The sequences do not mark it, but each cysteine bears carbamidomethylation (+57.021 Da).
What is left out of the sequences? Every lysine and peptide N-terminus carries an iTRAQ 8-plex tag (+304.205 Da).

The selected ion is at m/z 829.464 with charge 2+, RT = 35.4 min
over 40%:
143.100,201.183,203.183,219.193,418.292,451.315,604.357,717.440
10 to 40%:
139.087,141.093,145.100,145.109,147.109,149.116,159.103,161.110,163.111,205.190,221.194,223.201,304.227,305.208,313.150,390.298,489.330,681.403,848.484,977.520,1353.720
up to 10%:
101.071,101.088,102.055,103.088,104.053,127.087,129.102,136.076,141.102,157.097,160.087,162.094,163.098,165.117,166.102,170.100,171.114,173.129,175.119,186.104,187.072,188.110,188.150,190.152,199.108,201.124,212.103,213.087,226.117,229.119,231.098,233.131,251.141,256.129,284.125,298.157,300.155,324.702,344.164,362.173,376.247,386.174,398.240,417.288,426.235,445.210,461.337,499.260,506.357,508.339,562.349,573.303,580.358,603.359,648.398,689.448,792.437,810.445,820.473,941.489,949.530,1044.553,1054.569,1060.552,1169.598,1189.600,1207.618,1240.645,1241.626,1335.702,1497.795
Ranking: {"LADLMETEK": "99%"}
PTMs: only the fixed ones | Formula: C58[13C]14H124N16[15N]2O23S | Monoisotopic mass: 1656.9218 Da | Bond coverage: 8 of 8 | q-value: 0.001 | Source protein: Carbamoyl phosphate synthase large chain (pyrA, B0JWX7) | Protein's organism: Microcystis aeruginosa | Residues whose order the peaks leave open: none
Peak annotations:
- y1, 451.315
- y2, 580.358
- y3, 681.403
- y4, 810.445
- y5, 941.489
- y6, 1054.569
- y7, 1169.598
- b1, 418.292
- b2, 489.330
- b3, 604.357
- b4, 717.440
- b5, 848.484
- b6, 977.520
- b8, 1207.618
- y2-18, 562.349
- y4-18, 792.437
- b7-18, 1060.552
- b8-18, 1189.600
- a1, 390.298
- a2, 461.337
- a4, 689.448
- a6, 949.530
- internal-ADL, 300.155
- immonium E, 102.055
- immonium M, 104.053
- intact tag, 305.208

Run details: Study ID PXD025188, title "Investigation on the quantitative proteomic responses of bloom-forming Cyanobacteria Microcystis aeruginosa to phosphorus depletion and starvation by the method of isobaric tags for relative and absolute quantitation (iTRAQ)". The analysed material came from Microcystis aeruginosa. The sample: strain: FACHB-905; material: cells; medium: BG-11 with varied phosphorus; time: 7 days; mixed conditions: phosphorus 5.4 mg/L (2 replicates), 0.054 mg/L (3 replicates), 0 mg/L (3 replicates); fraction: SCX fraction 7. The proteins had been digested by trypsin. Instrument and fragmentation method: Q Exactive HF, HCD.